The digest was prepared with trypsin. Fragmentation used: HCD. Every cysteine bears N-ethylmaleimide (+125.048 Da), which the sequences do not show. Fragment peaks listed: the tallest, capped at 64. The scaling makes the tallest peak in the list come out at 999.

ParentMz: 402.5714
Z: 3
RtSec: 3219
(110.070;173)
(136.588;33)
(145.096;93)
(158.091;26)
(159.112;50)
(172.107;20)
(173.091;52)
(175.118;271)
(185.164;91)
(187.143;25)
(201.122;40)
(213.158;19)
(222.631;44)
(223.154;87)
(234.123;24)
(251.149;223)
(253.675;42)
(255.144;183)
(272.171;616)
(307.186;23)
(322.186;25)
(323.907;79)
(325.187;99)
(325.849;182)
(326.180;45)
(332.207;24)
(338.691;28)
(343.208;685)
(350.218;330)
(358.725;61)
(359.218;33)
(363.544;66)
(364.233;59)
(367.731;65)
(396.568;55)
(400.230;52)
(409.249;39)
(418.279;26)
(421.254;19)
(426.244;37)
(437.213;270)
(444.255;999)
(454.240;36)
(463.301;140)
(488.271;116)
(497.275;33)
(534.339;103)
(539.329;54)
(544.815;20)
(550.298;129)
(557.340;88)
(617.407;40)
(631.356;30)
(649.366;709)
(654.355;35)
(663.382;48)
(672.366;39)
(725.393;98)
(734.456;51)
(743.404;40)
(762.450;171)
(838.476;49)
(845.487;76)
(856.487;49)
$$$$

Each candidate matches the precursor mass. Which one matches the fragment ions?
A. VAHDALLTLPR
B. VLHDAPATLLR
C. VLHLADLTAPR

Candidate C. The matched b and y ions number 3 for A, 5 for B and 19 for C.

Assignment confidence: 99%
Fragment assignments: 175.12 is y1+ +R; 272.17 is y2+ +P; 136.59 is y2++; 343.21 is y3+ +A; 172.11 is y3++; 444.26 is y4+ +T; 222.63 is y4++; 557.34 is y5+ +L; 672.37 is y6+ +D; 743.40 is y7+ +A; 856.49 is y8+ +L; 497.28 is y9++ +H; 213.16 is b2+ +VL; 350.22 is b3+ +H; 463.30 is b4+ +L; 534.34 is b5+ +A; 649.37 is b6+ +D; 325.19 is b6++; 762.45 is b7+ +L; 158.09 is y1-NH3+; 255.14 is y2-NH3+; 326.18 is y3-NH3+; 426.24 is y4-H2O+; 539.33 is y5-H2O+; 654.36 is y6-H2O+; 725.39 is y7-H2O+; 838.48 is y8-H2O+; 488.27 is y9-H2O++; 544.82 is y10-H2O++; 332.21 is b3-H2O+; 631.36 is b6-H2O+; 845.49 is b8-H2O+; 185.16 is a2+; 734.46 is a7+; 396.57 is precursor-H2O+++; 145.10 is int. TA-CO; 173.09 is int. TA; 223.15 is int. LH-CO; 251.15 is int. LH; 322.19 is int. HLA; 364.23 is int. LHL; 437.21 is int. HLAD; 110.07 is H immonium